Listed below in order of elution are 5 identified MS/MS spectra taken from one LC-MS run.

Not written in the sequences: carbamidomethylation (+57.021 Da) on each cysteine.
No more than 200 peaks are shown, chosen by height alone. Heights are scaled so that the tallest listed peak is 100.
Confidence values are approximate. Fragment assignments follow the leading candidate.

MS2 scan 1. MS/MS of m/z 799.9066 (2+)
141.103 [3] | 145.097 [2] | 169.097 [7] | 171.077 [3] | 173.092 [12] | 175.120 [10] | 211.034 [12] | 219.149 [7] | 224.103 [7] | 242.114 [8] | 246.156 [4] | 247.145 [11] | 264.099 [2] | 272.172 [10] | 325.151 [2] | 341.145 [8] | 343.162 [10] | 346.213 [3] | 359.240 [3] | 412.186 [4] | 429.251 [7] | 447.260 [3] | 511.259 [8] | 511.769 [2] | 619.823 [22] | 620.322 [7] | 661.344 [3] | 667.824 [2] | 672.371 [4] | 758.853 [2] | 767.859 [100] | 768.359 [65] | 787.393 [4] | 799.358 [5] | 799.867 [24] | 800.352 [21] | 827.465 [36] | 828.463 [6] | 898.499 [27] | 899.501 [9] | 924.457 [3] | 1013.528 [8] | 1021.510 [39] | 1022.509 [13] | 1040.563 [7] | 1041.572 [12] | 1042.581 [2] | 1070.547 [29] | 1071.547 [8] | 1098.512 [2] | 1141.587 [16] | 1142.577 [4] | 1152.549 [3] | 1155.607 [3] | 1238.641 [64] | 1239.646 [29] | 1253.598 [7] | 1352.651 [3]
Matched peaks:
y1	175.12
y2	272.17
y6	672.37
y7	787.39
y8	924.46
y9	1021.51
y9++	511.26
y10	1152.55
y11	1253.60
y12	1352.65
b2	247.15
b3	346.21
b4	447.26
y12-H2O++	667.82
b4-H2O	429.25
a2	219.15
y9 M+1	1022.51
Leading candidate: VFVTMPHDAVTEPR (prob. 0.99)

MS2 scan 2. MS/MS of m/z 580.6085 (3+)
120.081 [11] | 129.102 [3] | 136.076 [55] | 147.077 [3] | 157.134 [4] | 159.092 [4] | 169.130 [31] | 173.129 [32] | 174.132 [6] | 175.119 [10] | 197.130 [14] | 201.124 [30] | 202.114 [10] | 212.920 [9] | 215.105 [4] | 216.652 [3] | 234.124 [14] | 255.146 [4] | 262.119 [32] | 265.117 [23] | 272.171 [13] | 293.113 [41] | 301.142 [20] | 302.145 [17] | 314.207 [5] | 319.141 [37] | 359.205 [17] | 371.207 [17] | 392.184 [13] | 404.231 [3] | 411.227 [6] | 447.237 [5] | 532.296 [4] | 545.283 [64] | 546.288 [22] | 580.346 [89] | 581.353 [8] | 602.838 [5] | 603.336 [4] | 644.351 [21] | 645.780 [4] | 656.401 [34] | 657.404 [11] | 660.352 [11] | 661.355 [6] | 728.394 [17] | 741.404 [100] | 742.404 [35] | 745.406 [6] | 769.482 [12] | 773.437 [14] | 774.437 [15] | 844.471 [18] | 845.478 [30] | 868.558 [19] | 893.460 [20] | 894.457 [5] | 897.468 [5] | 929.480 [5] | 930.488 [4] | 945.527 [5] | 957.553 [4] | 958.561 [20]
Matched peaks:
y1	175.12
y2	272.17
y3	359.21
y4	545.28
y5	644.35
y6	741.40
y6++	371.21
y8	929.48
b2	201.12
y2-NH3	255.15
a2	173.13
internal PV	197.13
imm Y	136.08
imm W	159.09
a2 M+1	174.13
y4 M+1	546.29
y6 M+1	742.40
y8 M+1	930.49
Leading candidate: ISMGDGSYSTPVWSPR (prob. 0.99)

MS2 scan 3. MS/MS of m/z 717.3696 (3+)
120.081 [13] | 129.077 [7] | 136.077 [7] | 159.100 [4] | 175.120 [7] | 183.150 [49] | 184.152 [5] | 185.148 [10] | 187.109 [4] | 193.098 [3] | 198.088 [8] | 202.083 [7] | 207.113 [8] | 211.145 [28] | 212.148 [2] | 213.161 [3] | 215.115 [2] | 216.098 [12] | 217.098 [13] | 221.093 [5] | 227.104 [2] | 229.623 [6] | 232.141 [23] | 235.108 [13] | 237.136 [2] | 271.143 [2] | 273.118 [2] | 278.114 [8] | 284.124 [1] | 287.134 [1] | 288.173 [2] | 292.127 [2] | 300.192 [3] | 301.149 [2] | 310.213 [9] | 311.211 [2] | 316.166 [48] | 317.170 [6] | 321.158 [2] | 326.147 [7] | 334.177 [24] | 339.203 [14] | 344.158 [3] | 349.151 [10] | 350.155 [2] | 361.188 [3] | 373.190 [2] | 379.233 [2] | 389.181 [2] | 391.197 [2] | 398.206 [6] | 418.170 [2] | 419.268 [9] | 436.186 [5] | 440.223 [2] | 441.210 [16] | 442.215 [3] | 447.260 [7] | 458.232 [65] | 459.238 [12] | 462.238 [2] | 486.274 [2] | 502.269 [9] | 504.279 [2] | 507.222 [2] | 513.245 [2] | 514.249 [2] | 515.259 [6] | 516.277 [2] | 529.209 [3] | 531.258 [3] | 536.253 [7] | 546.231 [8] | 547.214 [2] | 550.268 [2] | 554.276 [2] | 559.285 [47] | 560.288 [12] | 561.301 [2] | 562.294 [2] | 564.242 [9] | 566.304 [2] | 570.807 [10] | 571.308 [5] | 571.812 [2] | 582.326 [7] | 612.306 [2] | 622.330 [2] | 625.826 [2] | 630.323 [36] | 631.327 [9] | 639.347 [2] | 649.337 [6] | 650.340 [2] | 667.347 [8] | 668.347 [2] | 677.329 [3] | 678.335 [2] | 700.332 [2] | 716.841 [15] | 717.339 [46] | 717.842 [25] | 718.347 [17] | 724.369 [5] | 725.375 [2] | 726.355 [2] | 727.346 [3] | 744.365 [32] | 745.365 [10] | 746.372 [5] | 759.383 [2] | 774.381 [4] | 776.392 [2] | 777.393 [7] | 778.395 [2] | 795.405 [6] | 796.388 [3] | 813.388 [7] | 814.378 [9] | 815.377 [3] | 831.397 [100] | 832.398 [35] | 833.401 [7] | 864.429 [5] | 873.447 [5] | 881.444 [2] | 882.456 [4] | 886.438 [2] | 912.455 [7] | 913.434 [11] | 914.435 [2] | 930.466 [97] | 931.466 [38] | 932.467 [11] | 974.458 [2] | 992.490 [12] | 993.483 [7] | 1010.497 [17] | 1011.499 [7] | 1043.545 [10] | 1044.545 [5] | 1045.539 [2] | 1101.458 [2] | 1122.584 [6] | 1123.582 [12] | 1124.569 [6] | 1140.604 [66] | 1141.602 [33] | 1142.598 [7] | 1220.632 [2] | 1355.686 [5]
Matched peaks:
y1	175.12
y2	232.14
y3	361.19
y4++	229.62
y5	559.29
y6	630.32
y7	744.37
y8	831.40
y9	930.47
y10	1043.55
y11	1140.60
y11++	570.81
y13	1355.69
y20+++	668.35
b2	235.11
b3	334.18
b4	447.26
b5	504.28
b6	667.35
b7	724.37
b8	795.41
b10	1010.50
b12	1220.63
y2-NH3	215.12
y3-NH3	344.16
y4-H2O	440.22
y4-NH3	441.21
y5-H2O++	271.14
y6-H2O	612.31
y7-H2O	726.36
y7-NH3	727.35
y8-H2O	813.39
y8-NH3	814.38
y9-H2O	912.46
y9-NH3	913.43
y11-H2O	1122.58
y11-NH3	1123.58
y11-NH3++	562.29
y12-H2O++	625.83
b2-H2O	217.10
b3-H2O	316.17
b5-H2O	486.27
b6-H2O	649.34
b8-H2O	777.39
b9-H2O	864.43
b10-H2O	992.49
a2	207.11
a4	419.27
internal PI-CO	183.15
internal SV	187.11
internal GY-CO	193.10
internal SQ-H2O	198.09
internal SN	202.08
internal PI	211.15
internal VI	213.16
internal SQ	216.10
internal GY	221.09
internal PE	227.10
internal SNA	273.12
internal GYG	278.11
internal PEG	284.12
internal ASQ	287.13
internal SVI	300.19
internal VSN	301.15
internal PIV	310.21
internal QPI	339.20
internal GYGA	349.15
internal IGYG	391.20
internal PIVSNA	582.33
imm F	120.08
imm Y	136.08
internal PI-CO M+1	184.15
internal PI M+1	212.15
b3-H2O M+1	317.17
internal GYGA M+1	350.16
y4-NH3 M+1	442.22
y5 M+1	560.29
y11++ M+1	571.31
y11++ M+2	571.81
y6 M+1	631.33
b6-H2O M+1	650.34
b7 M+1	725.38
y7 M+1	745.37
y7 M+2	746.37
b8-H2O M+1	778.40
y8-NH3 M+1	815.38
y8 M+1	832.40
y8 M+2	833.40
y9-NH3 M+1	914.44
y9 M+1	931.47
y9 M+2	932.47
b10 M+1	1011.50
y10 M+1	1044.55
y11 M+1	1141.60
y11 M+2	1142.60
Leading candidate: FSVIGYGASQPIVSNATPEGR (prob. 0.99)

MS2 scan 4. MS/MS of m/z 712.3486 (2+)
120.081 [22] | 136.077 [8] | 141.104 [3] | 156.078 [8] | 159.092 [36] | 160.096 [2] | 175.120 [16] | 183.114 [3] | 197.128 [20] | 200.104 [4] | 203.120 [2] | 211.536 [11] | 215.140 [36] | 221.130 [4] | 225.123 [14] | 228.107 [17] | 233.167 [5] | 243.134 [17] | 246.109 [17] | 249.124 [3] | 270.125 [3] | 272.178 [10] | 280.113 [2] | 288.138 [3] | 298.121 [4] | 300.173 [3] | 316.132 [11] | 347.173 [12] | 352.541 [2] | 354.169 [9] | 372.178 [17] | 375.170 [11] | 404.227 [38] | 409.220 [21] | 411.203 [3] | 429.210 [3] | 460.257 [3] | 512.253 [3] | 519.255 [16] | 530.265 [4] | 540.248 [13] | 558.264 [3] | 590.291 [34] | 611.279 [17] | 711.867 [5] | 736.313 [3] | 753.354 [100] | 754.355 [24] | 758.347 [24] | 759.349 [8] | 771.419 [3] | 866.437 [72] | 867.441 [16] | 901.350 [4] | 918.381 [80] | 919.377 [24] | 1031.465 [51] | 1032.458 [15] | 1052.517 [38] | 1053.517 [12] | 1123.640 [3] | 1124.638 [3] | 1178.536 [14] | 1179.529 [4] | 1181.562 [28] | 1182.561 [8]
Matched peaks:
y1	175.12
y4	404.23
y5	519.26
y6	590.29
y7	753.35
y8	866.44
y9	1052.52
y10	1181.56
b2	243.13
b3	372.18
b10	1178.54
b2-H2O	225.12
b3-H2O	354.17
b4-H2O	540.25
a2	215.14
internal WL-CO	272.18
internal EW-H2O	298.12
internal WL	300.17
internal EW	316.13
imm Y	136.08
imm W	159.09
imm W M+1	160.10
y7 M+1	754.36
y8 M+1	867.44
y9 M+1	1053.52
b10 M+1	1179.53
y10 M+1	1182.56
Leading candidate: ELEWLYADTGAR (prob. 0.99)

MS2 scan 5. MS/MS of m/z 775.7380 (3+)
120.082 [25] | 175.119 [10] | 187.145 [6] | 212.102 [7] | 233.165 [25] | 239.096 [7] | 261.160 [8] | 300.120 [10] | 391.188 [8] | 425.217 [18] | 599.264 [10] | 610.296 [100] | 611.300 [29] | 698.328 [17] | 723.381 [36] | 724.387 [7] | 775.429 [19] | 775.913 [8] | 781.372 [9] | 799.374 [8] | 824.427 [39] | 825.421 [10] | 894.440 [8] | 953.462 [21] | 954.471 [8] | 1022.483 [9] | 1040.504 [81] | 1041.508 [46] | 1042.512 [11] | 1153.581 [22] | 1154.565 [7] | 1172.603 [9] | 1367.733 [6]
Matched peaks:
y1	175.12
y3	425.22
y5	610.30
y6	723.38
y7	824.43
y8	953.46
y9	1040.50
y10	1153.58
y12	1367.73
b2	261.16
y9-H2O	1022.48
a2	233.17
internal PN	212.10
internal PNLCN	599.26
internal PNLCNV	698.33
imm F	120.08
y5 M+1	611.30
y6 M+1	724.39
y8 M+1	954.47
y9 M+1	1041.51
y9 M+2	1042.51
Leading candidate: FLPNLCNVTLISETLGQSYR (prob. 0.99)

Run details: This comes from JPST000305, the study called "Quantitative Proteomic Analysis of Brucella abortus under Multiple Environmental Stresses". The sample was sourced from Brucella abortus. Digestion protease: trypsin. The peptides were measured on Q Exactive.